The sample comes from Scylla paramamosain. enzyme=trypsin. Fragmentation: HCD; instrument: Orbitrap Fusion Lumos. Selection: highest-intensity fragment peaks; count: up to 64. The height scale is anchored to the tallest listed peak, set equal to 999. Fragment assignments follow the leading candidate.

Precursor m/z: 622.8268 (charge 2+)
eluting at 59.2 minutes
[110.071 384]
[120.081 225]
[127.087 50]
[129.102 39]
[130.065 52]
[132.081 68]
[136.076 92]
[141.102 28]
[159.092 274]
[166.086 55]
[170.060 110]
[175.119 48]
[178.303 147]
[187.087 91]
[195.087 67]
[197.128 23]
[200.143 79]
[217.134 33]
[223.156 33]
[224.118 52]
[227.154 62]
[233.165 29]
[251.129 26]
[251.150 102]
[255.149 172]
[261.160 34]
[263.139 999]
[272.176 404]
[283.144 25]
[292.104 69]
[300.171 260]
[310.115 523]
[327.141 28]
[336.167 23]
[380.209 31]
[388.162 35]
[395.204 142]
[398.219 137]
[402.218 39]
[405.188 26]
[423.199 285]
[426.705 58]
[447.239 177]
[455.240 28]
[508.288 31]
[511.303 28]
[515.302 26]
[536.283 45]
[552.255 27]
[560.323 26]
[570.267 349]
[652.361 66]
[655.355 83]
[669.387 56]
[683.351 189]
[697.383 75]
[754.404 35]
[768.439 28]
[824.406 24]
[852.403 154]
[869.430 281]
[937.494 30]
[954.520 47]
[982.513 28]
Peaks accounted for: [(110.071, "imm. H"), (120.081, "imm. F"), (159.092, "imm. W"), (166.086, "y1"), (195.087, "int(HG)"), (223.156, "int(LH-CO)"), (233.165, "int(IF-CO)"), (251.150, "int(LH)"), (261.160, "int(IF)"), (263.139, "y2"), (272.176, "a2"), (300.171, "b2"), (310.115, "int(HGD)"), (398.219, "int(FLH)"), (423.199, "int(LHGD)"), (447.239, "b3"), (455.240, "int(FLHG)"), (511.303, "int(IFLH)"), (560.323, "b4"), (669.387, "a5"), (697.383, "b5"), (754.404, "b6"), (869.430, "b7"), (954.520, "a8"), (982.513, "b8")]
Proposed peptide: WIFLHGDIPF
How sure: 99%
Molecular formula: C64H85N13O13
Matched intensity: 63%
Backbone bonds with an ion: 8 of 9
Taxon: Scylla paramamosain
Cleavage: one end was not made by the enzyme
Order not shown by the fragments: W1-I2